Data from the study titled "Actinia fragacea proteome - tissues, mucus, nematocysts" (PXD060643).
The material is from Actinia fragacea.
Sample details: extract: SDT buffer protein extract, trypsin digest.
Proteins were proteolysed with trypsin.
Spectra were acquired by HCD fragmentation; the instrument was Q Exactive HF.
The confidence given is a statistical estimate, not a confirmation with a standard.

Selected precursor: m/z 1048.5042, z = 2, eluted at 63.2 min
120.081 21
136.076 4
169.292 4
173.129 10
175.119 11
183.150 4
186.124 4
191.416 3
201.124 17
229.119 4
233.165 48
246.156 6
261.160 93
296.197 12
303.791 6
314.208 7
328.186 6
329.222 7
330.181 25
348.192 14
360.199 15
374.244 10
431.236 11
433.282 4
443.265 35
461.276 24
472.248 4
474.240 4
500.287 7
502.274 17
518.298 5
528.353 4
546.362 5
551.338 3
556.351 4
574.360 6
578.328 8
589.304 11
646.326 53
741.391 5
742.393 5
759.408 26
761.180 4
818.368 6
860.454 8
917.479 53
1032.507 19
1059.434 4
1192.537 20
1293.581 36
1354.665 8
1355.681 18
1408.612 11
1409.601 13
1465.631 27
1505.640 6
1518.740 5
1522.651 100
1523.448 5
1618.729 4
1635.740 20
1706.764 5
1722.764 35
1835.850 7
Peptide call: FLISLGGDTC[Carbamidomethyl]DGTLGSAANAR - good
Chemical formula: C87H142N26O32S
Calculated mass: 2095.0004 Da
Error: -3.1 ppm
Intensity explained: 80%
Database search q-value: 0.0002
Protein: chitinase (LOC116287430, A0A6P8H3E3)
Location: 126-146
Neutral mass: 2094.994 Da
What each peak is: [(120.08, "immonium F"), (173.13, "internal-IS-CO"), (175.12, "y1"), (201.12, "internal-IS"), (233.17, "a2"), (246.16, "y2"), (261.16, "b2"), (296.20, "internal-LIS-H2O"), (314.21, "internal-LIS"), (360.20, "y3"), (374.24, "b3"), (431.24, "y4"), (433.28, "a4"), (443.27, "b4-H2O"), (461.28, "b4"), (502.27, "y5"), (546.36, "a5"), (556.35, "b5-H2O"), (574.36, "b5"), (589.30, "y6"), (646.33, "y7"), (759.41, "y8"), (818.37, "y17++"), (860.45, "y9"), (917.48, "y10"), (1032.51, "y11"), (1192.54, "y12"), (1293.58, "y13"), (1408.61, "y14"), (1465.63, "y15"), (1505.64, "y16-NH3"), (1522.65, "y16"), (1635.74, "y17"), (1722.76, "y18"), (1835.85, "y19")]